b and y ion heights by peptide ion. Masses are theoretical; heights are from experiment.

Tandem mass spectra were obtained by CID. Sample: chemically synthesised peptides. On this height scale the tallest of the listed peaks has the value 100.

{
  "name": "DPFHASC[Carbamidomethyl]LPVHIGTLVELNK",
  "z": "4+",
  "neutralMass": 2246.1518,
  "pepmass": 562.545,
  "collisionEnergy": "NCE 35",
  "mz_values": [213.087, 252.145, 261.156, 284.629, 301.679, 328.145, 358.221, 360.155, 374.240, 408.745, 421.198, 440.594, 458.892, 464.703, 477.899, 493.798, 497.214, 503.282, 511.582, 513.229, 531.632, 549.277, 582.299, 602.351, 611.861, 625.314, 630.008, 631.293, 655.283, 660.388, 663.008, 679.031, 687.835, 701.023, 711.382, 715.435, 716.930, 766.869, 796.945, 815.314, 816.483, 823.411, 840.461, 873.504, 875.980, 928.398, 937.467, 986.588],
  "intensity_values": [2, 2, 4, 2, 18, 4, 4, 4, 16, 19, 4, 18, 5, 64, 11, 2, 5, 56, 6, 4, 5, 10, 5, 30, 5, 4, 4, 9, 2, 100, 6, 19, 2, 2, 2, 5, 21, 44, 10, 30, 10, 91, 2, 41, 2, 5, 6, 4],
  "assignment": ["b2", "y4++", "y2", "b5++", "y5++", "b6++", "y6++", "b3", "y3", "y7++", "b11+++", "y12+++", "b12+++", "b8++", "b13+++", "y9++", "b4", "y4", "b14+++", "b9++", "y14+++", "b15+++", "b16+++", "y5", "y11++", "b17+++", "y17+++", "b11++", "b6", "y12++", "b18+++", "y18+++", "b12++", "b19+++", "y19+++", "y6", "y13++", "b14++", "y14++", "b7", "y7", "b15++", "y15++", "y8", "y16++", "b8", "b17++", "y9"]
}

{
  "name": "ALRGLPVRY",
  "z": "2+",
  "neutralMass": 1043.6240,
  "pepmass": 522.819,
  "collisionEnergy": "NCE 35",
  "mz_values": [182.081, 185.128, 267.655, 304.698, 324.197, 338.182, 341.230, 354.232, 398.251, 430.759, 432.282, 437.251, 487.301, 511.335, 534.303, 608.388, 647.388, 704.409, 707.456, 863.557],
  "intensity_values": [46, 6, 2, 13, 4, 9, 33, 4, 6, 10, 100, 3, 4, 43, 59, 2, 6, 71, 56, 19],
  "assignment": ["y1", "b2", "y4++", "b6++", "y5++", "y2", "b3", "b7++", "b4", "y7++", "b8++", "y3", "y8++", "b5", "y4", "b6", "y5", "y6", "b7", "b8"]
}

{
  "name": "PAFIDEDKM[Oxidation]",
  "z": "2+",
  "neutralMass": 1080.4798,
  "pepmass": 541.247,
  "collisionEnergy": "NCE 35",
  "mz_values": [166.053, 169.097, 294.148, 316.166, 327.126, 383.668, 409.175, 429.250, 457.202, 458.724, 544.277, 653.245, 673.319, 766.329, 788.346, 913.397, 916.441, 984.434],
  "intensity_values": [16, 24, 12, 51, 3, 2, 22, 22, 14, 9, 2, 94, 9, 60, 21, 100, 44, 22],
  "assignment": ["y1", "b2", "y2", "b3", "y5++", "y6++", "y3", "b4", "y7++", "b8++", "b5", "y5", "b6", "y6", "b7", "y7", "b8", "y8"]
}

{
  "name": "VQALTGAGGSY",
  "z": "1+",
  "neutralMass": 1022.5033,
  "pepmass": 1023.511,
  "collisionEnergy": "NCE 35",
  "mz_values": [326.135, 454.193, 511.215, 513.303, 570.325, 612.262, 641.362, 698.383, 725.346, 755.405, 796.384, 842.437, 924.442],
  "intensity_values": [3, 5, 25, 16, 16, 61, 47, 22, 49, 28, 68, 100, 4],
  "assignment": ["y3", "y5", "y6", "b5", "b6", "y7", "b7", "b8", "y8", "b9", "y9", "b10", "y10"]
}

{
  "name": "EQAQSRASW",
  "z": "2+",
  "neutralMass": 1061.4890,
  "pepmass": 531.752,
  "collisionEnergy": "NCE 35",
  "mz_values": [205.097, 258.108, 292.129, 329.146, 350.672, 363.166, 367.683, 386.191, 403.201, 429.707, 457.204, 467.230, 519.267, 606.299, 700.337, 734.358, 771.374, 805.395, 858.406, 933.454],
  "intensity_values": [49, 8, 42, 4, 2, 18, 13, 11, 31, 12, 4, 5, 17, 100, 7, 26, 10, 37, 16, 2],
  "assignment": ["y1", "b2", "y2", "b3", "b6++", "y3", "y6++", "b7++", "y7++", "b8++", "b4", "y8++", "y4", "y5", "b6", "y6", "b7", "y7", "b8", "y8"]
}

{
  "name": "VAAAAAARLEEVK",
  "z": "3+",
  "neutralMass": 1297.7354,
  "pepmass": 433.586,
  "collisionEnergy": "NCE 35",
  "mz_values": [171.113, 242.150, 246.181, 422.748, 458.267, 493.785, 527.288, 529.304, 564.822, 600.341],
  "intensity_values": [8, 2, 3, 1, 2, 7, 2, 6, 100, 26],
  "assignment": ["b2", "b3", "y2", "y7++", "y8++", "y9++", "b11++", "y10++", "y11++", "y12++"]
}

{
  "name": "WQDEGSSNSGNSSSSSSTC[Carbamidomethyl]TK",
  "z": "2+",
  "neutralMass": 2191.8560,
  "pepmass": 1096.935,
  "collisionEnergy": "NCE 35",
  "mz_values": [315.145, 408.191, 430.172, 509.239, 516.219, 559.215, 573.241, 596.271, 616.236, 683.303, 703.268, 745.805, 770.335, 789.321, 790.300, 817.832, 857.367, 882.353, 904.343, 939.866, 944.399, 991.375, 1003.896, 1031.431, 1048.397, 1145.474, 1162.440, 1202.495, 1249.472, 1289.527, 1336.504, 1403.570, 1423.536, 1490.602, 1510.568, 1577.634, 1597.600, 1634.656, 1684.632, 1763.698, 1785.679, 1878.725, 1945.710],
  "intensity_values": [7, 26, 18, 38, 5, 13, 2, 53, 8, 53, 6, 4, 79, 4, 10, 3, 91, 18, 24, 44, 89, 24, 8, 93, 10, 43, 29, 100, 18, 98, 13, 49, 11, 75, 10, 30, 9, 58, 5, 32, 7, 59, 6],
  "assignment": ["b2", "y3", "b3", "y4", "y10++", "b4", "y11++", "y5", "b5", "y6", "b6", "y15++", "y7", "y16++", "b7", "y17++", "y8", "y18++", "b8", "y19++", "y9", "b9", "y20++", "y10", "b10", "y11", "b11", "y12", "b12", "y13", "b13", "y14", "b14", "y15", "b15", "y16", "b16", "y17", "b17", "y18", "b18", "y19", "b19"]
}

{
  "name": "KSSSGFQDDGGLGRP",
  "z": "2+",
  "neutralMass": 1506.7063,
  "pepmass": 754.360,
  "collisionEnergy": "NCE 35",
  "mz_values": [272.172, 329.193, 336.177, 361.677, 393.691, 442.277, 447.220, 499.299, 505.215, 531.254, 533.725, 556.320, 559.765, 590.267, 594.288, 603.281, 618.778, 646.797, 671.347, 690.313, 696.829, 722.347, 786.374, 837.374, 914.433, 952.401, 1009.422, 1061.501, 1066.444, 1118.522, 1179.528, 1205.555, 1236.549, 1292.587, 1379.619, 1392.650],
  "intensity_values": [1, 3, 2, 2, 2, 4, 2, 5, 2, 2, 2, 47, 1, 2, 10, 4, 5, 10, 33, 36, 39, 100, 9, 19, 13, 37, 2, 6, 3, 9, 5, 7, 5, 11, 19, 1],
  "assignment": ["y2", "y3", "y7++", "b7++", "y8++", "y4", "b5", "y5", "b10++", "y10++", "b11++", "y6", "y11++", "b12++", "b6", "y12++", "b13++", "y13++", "y7", "y14++", "b14++", "b7", "y8", "b8", "y9", "b9", "b10", "y10", "b11", "y11", "b12", "y12", "b13", "y13", "y14", "b14"]
}

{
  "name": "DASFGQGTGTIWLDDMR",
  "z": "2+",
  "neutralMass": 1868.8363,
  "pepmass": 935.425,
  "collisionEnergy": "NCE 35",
  "mz_values": [306.159, 421.186, 478.193, 525.258, 536.213, 553.769, 604.292, 606.252, 632.803, 649.297, 663.273, 696.832, 764.321, 798.877, 821.342, 835.377, 842.393, 877.912, 922.390, 948.461, 1035.474, 1049.508, 1106.530, 1207.578, 1221.553, 1264.599, 1334.638, 1392.658, 1449.679, 1564.691, 1695.732],
  "intensity_values": [8, 7, 2, 1, 17, 1, 3, 9, 10, 27, 3, 4, 8, 21, 4, 100, 30, 6, 6, 19, 20, 8, 37, 13, 16, 48, 13, 6, 20, 5, 4],
  "assignment": ["y2", "y3", "b5", "y8++", "y4", "y9++", "y10++", "b6", "y11++", "y5", "b7", "y12++", "b8", "y14++", "b9", "y6", "y15++", "y16++", "b10", "y7", "b11", "y8", "y9", "y10", "b12", "y11", "b13", "y12", "y13", "b15", "b16"]
}